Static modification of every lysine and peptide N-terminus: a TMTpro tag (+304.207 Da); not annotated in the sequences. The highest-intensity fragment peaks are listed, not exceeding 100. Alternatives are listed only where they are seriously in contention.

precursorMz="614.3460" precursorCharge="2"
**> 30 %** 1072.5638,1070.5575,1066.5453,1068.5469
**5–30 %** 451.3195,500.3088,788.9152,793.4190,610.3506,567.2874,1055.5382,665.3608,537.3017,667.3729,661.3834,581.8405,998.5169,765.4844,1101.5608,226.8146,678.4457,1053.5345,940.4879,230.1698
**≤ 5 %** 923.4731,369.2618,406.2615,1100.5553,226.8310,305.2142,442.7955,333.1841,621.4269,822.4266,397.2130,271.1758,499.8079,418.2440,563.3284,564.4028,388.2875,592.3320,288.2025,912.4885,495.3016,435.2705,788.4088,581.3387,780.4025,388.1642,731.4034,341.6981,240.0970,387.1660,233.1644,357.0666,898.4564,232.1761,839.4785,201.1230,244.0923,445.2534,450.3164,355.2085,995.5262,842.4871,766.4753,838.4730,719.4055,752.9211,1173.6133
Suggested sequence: TMQQFLR 0.90
PTMs: only the fixed ones; Monoisotopic mass: 1226.6766 Da; Intensity explained: 12%; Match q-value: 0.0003; Neutral mass: 1226.677 Da; Stretches of unproven order: L6-R7
Ions assigned:
- y2-NH3, 271.1758
- y2, 288.2025
- intact tag, 305.2142
- b1, 406.2615
- y3-NH3, 418.2440
- y3, 435.2705
- b2, 537.3017
- y4, 563.3284
- b3, 665.3608
- b4, 793.4190
- y6, 822.4266
- a5, 912.4885
- b5, 940.4879

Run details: Protease used: trypsin. Acquisition instrument: Orbitrap Fusion Lumos.